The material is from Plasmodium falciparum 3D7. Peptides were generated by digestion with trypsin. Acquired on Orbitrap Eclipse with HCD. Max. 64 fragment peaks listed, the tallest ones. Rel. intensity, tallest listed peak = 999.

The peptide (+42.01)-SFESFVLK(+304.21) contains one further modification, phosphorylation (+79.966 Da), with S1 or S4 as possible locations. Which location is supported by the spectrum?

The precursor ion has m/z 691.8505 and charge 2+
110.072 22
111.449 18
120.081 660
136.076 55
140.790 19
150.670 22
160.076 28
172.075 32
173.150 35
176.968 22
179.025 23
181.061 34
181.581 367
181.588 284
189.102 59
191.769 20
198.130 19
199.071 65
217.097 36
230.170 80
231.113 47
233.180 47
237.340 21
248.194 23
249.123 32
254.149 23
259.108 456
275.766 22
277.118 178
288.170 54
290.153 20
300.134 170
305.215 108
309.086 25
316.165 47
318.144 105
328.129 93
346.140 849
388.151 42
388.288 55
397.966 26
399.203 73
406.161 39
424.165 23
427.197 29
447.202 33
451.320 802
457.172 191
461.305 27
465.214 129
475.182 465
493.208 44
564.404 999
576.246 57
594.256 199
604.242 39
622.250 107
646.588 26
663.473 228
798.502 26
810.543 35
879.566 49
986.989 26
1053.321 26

The answer is S4, corresponding to (+42.01)-SFES(+79.97)FVLK(+304.21). b_2 at 277.118 and b_3 at 406.161: consistent with S4, not with S1.

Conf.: 99%
Matched peaks: imm(F) (120.08), a_2 (249.12), b_2-H2O (259.11), b_2 (277.12), tag ion (305.22), b_3-H2O (388.15), b_3 (406.16), y_1 (451.32), b_4-H3PO4 (475.18), y_2 (564.40), b_5-H3PO4 (622.25), y_3 (663.47), y_4 (810.54), y_5-H3PO4 (879.57)